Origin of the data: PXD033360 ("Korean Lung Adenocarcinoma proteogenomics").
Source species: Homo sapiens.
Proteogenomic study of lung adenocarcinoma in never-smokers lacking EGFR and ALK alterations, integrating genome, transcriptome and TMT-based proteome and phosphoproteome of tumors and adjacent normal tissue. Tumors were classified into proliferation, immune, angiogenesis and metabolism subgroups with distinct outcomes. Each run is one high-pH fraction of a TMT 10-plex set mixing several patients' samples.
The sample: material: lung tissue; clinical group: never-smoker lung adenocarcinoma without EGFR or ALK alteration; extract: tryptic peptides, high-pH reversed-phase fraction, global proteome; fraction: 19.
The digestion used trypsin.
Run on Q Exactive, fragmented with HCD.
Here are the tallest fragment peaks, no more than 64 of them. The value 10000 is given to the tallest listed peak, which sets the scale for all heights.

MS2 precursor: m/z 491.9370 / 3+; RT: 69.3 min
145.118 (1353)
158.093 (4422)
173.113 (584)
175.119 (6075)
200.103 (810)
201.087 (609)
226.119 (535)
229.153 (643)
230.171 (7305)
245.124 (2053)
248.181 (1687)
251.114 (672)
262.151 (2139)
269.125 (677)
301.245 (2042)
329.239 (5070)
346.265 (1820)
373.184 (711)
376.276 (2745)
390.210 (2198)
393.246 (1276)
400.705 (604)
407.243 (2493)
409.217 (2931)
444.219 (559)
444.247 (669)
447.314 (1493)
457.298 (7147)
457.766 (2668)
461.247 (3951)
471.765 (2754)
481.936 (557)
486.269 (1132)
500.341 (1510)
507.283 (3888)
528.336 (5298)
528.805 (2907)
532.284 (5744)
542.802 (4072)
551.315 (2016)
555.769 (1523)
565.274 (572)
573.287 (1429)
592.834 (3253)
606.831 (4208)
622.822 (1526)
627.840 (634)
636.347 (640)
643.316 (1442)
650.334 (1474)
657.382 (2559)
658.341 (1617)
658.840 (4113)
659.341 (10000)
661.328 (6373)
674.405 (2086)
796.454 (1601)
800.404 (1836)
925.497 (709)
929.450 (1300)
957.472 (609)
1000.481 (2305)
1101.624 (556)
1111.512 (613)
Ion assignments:
mz,ion
175.119,y1
262.151,y2
390.210,y3
461.247,y4
532.284,y5
661.328,y6
409.217,y7^2+
573.287,y10^2+
329.239,b1
457.298,b2
528.336,b3
657.382,b4
407.243,b5^2+
471.765,b6^2+
507.283,b7^2+
542.802,b8^2+
606.831,b9^2+
158.093,y1-NH3
245.124,y2-NH3
373.184,y3-NH3
444.219,y4-NH3
643.316,y6-H2O
800.404,y7-NH3
400.705,y7-NH3^2+
929.450,y8-NH3
1000.481,y9-NH3
796.454,b5-NH3
925.497,b6-NH3
301.245,a1
500.341,a3
200.103,QA internal
201.087,AE internal
230.171,whole tag
Rank 1: [TMT6plex]-VQAEREAAQSR
Confidence in the match: firm
Modified residues: a TMT 6/10/11-plex tag on the N-terminus; Formula: C57[13C]4H105N20[15N]O21; Intensity explained: 65%; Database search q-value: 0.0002; Protein's organism: Homo sapiens; Order not shown by the fragments: none